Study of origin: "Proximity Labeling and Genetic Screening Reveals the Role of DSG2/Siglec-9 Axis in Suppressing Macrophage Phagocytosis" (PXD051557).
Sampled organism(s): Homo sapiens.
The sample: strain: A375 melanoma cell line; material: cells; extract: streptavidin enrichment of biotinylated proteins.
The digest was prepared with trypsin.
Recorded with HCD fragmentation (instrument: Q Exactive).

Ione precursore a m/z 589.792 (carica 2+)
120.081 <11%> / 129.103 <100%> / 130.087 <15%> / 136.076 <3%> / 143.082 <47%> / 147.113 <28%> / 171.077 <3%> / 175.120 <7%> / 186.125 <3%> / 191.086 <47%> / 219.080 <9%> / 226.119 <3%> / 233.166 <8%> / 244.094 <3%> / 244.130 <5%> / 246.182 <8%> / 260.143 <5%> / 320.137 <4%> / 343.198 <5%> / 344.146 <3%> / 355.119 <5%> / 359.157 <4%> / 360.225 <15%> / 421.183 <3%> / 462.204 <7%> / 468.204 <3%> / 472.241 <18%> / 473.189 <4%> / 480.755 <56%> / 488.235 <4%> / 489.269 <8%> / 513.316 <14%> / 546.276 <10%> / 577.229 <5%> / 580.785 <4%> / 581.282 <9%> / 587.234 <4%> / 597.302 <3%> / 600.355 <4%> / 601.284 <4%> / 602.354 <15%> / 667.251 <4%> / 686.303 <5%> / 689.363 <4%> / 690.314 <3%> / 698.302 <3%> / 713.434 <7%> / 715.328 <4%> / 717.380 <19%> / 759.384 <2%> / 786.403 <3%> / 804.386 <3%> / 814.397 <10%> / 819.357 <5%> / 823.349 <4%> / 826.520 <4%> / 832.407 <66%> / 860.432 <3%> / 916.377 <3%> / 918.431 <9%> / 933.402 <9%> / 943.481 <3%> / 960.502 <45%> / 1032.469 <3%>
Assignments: y1-H2O+ = 129.103 | y1-NH3+ = 130.087 | y1+ = 147.113 | a2+ = 191.086 | b2+ = 219.080 | internal EN = 244.094 | internal KD = 244.130 | y2+ = 246.182 | internal MK = 260.143 | y3-NH3+ = 343.198 | internal DDL = 344.146 | internal KDD = 359.157 | y3+ = 360.225 | b4+ = 462.204 | y4-NH3+ = 472.241 | internal DDLE = 473.189 | y8++ = 480.755 | y4+ = 489.269 | y9++ = 546.276 | b5+ = 577.229 | precursor-H2O++ = 580.785 | precursor-NH3++ = 581.282 | y5+ = 602.354 | b6+ = 690.314 | y6+ = 717.380 | y7-H2O+ = 814.397 | b7+ = 819.357 | y7+ = 832.407 | b8-NH3+ = 916.377 | b8+ = 933.402 | y8-NH3+ = 943.481 | y8+ = 960.502 | b9+ = 1032.469
Candidates, best first:
1. SMKDDLENVK	0.99
Molecular formula: C48H83N13O19S; Monoisotopic mass: 1177.5649 Da; Share of listed intensity explained: 75%; Cleavages seen: 9 of 9; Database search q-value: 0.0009; Protein: Integrin beta-1 (ITGB1, P05556); Protein positions: 154-163; Protein's organism: Homo sapiens; Stretches of unproven order: none